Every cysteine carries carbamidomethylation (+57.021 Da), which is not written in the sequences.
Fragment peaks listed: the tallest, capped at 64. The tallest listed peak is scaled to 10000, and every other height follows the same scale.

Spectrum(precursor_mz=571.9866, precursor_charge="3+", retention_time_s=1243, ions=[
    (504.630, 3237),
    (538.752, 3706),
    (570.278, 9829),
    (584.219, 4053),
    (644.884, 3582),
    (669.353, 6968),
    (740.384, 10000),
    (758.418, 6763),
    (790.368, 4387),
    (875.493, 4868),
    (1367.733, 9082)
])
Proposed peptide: TKIKDFAAVAVGSNHR - high
Calculated monoisotopic mass: 1712.9322 Da
Precursor error: +3.4 ppm
Explained intensity: 48%
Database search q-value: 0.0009
Precursor neutral mass: 1712.938 Da
Peaks accounted for:
570.28,y5
669.35,y6
740.38,y7
875.49,b8

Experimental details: The sample derives from Arabidopsis thaliana. Sample details: material: rosette leaf, StrepTactin affinity eluate. Proteins were subjected to digestion with trypsin. Instrument | Q Exactive.